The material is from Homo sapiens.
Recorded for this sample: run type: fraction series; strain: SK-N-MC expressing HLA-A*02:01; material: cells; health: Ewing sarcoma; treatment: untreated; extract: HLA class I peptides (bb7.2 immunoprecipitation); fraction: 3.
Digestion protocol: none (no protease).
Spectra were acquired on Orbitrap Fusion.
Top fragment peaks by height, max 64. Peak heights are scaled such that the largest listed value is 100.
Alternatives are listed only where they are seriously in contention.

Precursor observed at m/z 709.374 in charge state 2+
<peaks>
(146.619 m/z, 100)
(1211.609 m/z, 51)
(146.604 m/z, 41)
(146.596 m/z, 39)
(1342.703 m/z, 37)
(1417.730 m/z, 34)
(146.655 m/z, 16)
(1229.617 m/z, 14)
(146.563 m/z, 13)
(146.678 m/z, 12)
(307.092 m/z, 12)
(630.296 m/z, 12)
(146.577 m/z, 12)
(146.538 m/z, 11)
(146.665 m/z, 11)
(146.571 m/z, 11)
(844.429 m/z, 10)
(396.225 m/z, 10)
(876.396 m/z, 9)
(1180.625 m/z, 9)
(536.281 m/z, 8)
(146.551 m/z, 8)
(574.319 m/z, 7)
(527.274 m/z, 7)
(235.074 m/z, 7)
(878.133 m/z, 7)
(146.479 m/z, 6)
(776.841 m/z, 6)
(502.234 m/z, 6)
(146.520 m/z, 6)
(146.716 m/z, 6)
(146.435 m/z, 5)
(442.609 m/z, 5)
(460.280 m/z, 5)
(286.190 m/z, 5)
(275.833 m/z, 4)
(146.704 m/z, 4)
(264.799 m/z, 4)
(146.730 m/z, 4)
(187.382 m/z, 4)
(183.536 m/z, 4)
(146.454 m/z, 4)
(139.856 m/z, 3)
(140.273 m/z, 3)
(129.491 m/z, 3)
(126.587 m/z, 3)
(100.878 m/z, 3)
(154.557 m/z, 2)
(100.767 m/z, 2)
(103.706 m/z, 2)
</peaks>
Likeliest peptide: SM[+15.9949]PGLQTINLSALG (secure)
PTMs: oxidation on M2; Formula: C60H104N16O21S; Calculated mass: 1416.7283 Da; Cleavages seen: 7 of 13; Precursor neutral mass: 1416.733 Da; Order not fixed by the main ion series: S1-M2, P3-L5, T7-I8, L10-A12
Marked peaks: 235.074 -> b2 | 396.225 -> int(PGLQ) | 460.280 -> y5 | 502.234 -> b5 | 574.319 -> y6 | 630.296 -> b6 | 844.429 -> b8 | 1211.609 -> b12-18 | 1229.617 -> b12 | 1342.703 -> b13 | 1417.730 -> precursor